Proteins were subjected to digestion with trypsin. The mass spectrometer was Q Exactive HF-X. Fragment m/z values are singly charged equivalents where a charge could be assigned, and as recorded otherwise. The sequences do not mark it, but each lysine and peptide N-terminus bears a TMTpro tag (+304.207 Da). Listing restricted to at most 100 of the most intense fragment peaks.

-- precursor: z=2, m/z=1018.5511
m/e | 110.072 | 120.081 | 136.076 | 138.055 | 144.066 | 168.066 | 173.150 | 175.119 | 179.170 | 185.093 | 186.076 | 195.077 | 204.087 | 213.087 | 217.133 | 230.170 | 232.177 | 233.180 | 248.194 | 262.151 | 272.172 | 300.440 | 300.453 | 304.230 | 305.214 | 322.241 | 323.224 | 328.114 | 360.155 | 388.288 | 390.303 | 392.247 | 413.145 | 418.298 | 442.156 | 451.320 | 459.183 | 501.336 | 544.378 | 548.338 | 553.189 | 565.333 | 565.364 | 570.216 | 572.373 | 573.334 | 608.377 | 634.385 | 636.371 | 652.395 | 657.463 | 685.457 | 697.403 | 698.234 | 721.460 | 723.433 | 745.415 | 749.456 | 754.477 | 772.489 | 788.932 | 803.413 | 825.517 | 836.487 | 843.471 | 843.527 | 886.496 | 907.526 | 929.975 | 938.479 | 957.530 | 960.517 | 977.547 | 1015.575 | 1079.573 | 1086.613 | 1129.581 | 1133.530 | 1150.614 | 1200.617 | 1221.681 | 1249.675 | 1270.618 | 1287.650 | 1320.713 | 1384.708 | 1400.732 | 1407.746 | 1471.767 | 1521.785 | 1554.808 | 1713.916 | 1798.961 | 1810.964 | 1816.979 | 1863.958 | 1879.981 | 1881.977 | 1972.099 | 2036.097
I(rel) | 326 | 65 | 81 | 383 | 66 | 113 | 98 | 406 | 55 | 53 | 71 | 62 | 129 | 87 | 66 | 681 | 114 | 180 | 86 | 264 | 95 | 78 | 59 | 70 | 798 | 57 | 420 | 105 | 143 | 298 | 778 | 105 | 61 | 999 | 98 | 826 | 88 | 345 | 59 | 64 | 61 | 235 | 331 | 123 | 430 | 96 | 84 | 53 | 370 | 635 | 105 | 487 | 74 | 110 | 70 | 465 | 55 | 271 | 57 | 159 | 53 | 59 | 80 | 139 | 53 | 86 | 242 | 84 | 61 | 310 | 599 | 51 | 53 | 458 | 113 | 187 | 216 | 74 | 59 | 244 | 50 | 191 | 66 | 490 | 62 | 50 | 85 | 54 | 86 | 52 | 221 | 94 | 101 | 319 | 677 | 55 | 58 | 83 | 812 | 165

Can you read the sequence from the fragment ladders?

Precursor record: m/z 1018.5511 | charge 2+ | neutral mass 2035.088 Da.

The y ladder begins at 19.018 (water plus a proton) and is read from the C-terminus:
y1 451.320: +432.302 = K(+304.21)
y2 565.364: +114.044 = N
y3 652.395: +87.031 = S
y4 723.433: +71.038 = A
y5 886.496: +163.063 = Y
y6 957.530: +71.034 = A
y8 1129.581: +172.051 = perhaps D + G (order unknown)
y9 1200.617: +71.036 = A
y10 1287.650: +87.033 = S
y11 1400.732: +113.082 = L/I
Mass difference, last y ion to MH+: 635.36 = a gap (residues unknown)

With a proton (1.007) as the starting point, the b ladder from the N-terminus reads:
b1 418.298: +417.291 = L/I with the terminal +304.21
b2 565.333: +147.035 = M(+15.99)
b3 636.371: +71.038 = A
b4 749.456: +113.085 = L/I
b5 836.487: +87.031 = S
b6 907.526: +71.039 = A
b8 1079.573: +172.047 = perhaps D + G (order unknown)
b9 1150.614: +71.041 = A
b11 1384.708: +234.094 = perhaps A + Y, or F + S, or H + P (order unknown)
Last b ion to whole peptide (MH+, less water): 633.38 = a gap (residues unknown)

So far the sequence reads LM[+15.9949]ALSA[172.047 Da]AYASNK, with masses in place of the unread parts. L is written for L/I.

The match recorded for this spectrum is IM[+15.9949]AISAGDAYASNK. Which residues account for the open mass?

172.047 = GD (calculated 172.048)
Calculated mass 2035.091 Da; observed 2035.088 Da.

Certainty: 99%
What each peak is: 451.320 [y1], 565.364 [y2], 652.395 [y3], 723.433 [y4], 886.496 [y5], 957.530 [y6], 1129.581 [y8], 1200.617 [y9], 1287.650 [y10], 1400.732 [y11], 418.298 [b1], 565.333 [b2], 636.371 [b3], 749.456 [b4], 836.487 [b5], 907.526 [b6], 1079.573 [b8], 1150.614 [b9], 1384.708 [b11], 548.338 [y2-NH3], 634.385 [y3-H2O], 1270.618 [y10-NH3], 1554.808 [y13-CH4SO], 501.336 [b2-CH4SO], 572.373 [b3-CH4SO], 685.457 [b4-CH4SO], 772.489 [b5-CH4SO], 843.527 [b6-CH4SO], 1015.575 [b8-CH4SO], 1086.613 [b9-CH4SO], 1249.675 [b10-CH4SO], 1320.713 [b11-CH4SO], 1407.746 [b12-CH4SO], 1521.785 [b13-CH4SO], 390.303 [a1], 608.377 [a3], 721.460 [a4], 2036.097 [p], 136.076 [imm. Y], 305.214 [whole tag]